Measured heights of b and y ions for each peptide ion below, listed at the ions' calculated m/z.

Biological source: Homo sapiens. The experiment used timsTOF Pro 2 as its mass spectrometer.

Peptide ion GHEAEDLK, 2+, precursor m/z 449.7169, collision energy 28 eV
picco 260.197 int. 85 <y2>
picco 324.130 int. 57 <b3>
picco 395.167 int. 22 <b4>
picco 524.210 int. 42 <b5>
picco 575.304 int. 10 <y5>
picco 639.237 int. 59 <b6>
picco 704.346 int. 100 <y6>
picco 752.321 int. 46 <b7>

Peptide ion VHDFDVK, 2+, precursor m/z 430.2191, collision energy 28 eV
picco 237.135 int. 66 <b2>
picco 246.181 int. 66 <y2>
picco 352.162 int. 84 <b3>
picco 361.208 int. 65 <y3>
picco 499.230 int. 22 <b4>
picco 508.277 int. 14 <y4>
picco 614.257 int. 100 <b5>
picco 623.304 int. 77 <y5>
picco 713.325 int. 35 <b6>
picco 760.362 int. 32 <y6>

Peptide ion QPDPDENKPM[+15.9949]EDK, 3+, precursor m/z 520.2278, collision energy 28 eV
picco 262.140 int. 65 <y2>
picco 318.139 int. 100 <y5(2+)>
picco 382.186 int. 80 <y6(2+)>
picco 391.182 int. 53 <y3>
picco 462.707 int. 42 <b8(2+)>
picco 503.729 int. 62 <y8(2+)>
picco 538.218 int. 38 <y4>
picco 561.243 int. 31 <y9(2+)>
picco 609.769 int. 65 <y10(2+)>
picco 635.271 int. 92 <y5>
picco 649.272 int. 33 <b11(2+)>
picco 667.282 int. 44 <y11(2+)>
picco 682.268 int. 53 <b6>
picco 706.785 int. 16 <b12(2+)>
picco 763.365 int. 65 <y6>
picco 877.408 int. 43 <y7>

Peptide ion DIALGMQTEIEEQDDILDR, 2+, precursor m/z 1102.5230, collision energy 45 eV
picco 229.118 int. 49 <b2>
picco 300.155 int. 100 <b3>
picco 403.230 int. 29 <y3>
picco 413.239 int. 57 <b4>
picco 470.261 int. 14 <b5>
picco 516.314 int. 31 <y4>
picco 601.301 int. 65 <b6>
picco 631.341 int. 12 <y5>
picco 729.360 int. 60 <b7>
picco 746.368 int. 29 <y6>
picco 830.408 int. 67 <b8>
picco 874.427 int. 51 <y7>
picco 959.450 int. 31 <b9>
picco 1003.469 int. 33 <y8>
picco 1132.512 int. 13 <y9>
picco 1201.577 int. 30 <b11>
picco 1245.596 int. 25 <y10>

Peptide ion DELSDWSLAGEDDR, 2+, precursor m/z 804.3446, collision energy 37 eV
picco 245.077 int. 27 <b2>
picco 290.146 int. 3 <y2>
picco 358.161 int. 100 <b3>
picco 445.193 int. 12 <b4>
picco 534.215 int. 7 <y4>
picco 560.220 int. 24 <b5>
picco 591.237 int. 44 <y5>
picco 662.274 int. 19 <y6>
picco 746.299 int. 19 <b6>
picco 775.358 int. 9 <y7>
picco 833.331 int. 8 <b7>
picco 862.390 int. 17 <y8>
picco 946.415 int. 3 <b8>
picco 1017.452 int. 7 <b9>
picco 1048.469 int. 14 <y9>
picco 1163.496 int. 13 <y10>